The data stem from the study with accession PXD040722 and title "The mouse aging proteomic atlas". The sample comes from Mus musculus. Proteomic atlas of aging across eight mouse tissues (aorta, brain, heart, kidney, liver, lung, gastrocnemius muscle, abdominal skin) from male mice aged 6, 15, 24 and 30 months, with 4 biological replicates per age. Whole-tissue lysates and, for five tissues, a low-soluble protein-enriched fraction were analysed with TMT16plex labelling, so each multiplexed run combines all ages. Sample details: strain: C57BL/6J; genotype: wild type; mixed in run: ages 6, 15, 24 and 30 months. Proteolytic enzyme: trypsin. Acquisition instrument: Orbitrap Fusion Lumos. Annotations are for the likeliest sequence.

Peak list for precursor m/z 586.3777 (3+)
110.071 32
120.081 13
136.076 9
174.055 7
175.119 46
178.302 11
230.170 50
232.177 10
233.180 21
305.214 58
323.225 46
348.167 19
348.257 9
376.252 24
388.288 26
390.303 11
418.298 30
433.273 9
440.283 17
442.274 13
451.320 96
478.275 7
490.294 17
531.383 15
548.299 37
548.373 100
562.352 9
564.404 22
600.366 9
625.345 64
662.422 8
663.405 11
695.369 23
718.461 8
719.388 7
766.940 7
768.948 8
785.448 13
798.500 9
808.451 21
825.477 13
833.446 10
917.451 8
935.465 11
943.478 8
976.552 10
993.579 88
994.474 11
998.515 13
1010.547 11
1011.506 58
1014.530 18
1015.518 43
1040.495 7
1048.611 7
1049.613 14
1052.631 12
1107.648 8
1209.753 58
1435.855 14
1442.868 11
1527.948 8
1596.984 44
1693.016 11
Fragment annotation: 451.320 (y1 +K[+304.2071]), 548.373 (y2 +P), 663.405 (y3 +D), 418.298 (b1 +[+304.2071]-L), 531.383 (b2 +L), 662.422 (b3 +M), 1209.753 (b5 +K[+304.2071]D), 390.303 (a1), 305.214 (tag ion)
Suggested sequence: [+304.2071]-LLMK[+304.2071]DPK[+304.2071]
Certainty: 0.98
Formula: C62[13C]21H144N12[15N]6O19S
Calculated monoisotopic mass: 1756.1102 Da
Mass error: +0.6 ppm
Matched intensity: 27%
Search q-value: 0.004
Source protein: Ribosomal protein S6 kinase alpha-5 (Rps6ka5, Q8C050)
Position in protein: 292-298
Species: Mus musculus
Observed mass: 1756.111 Da
Residues the ladder does not order: none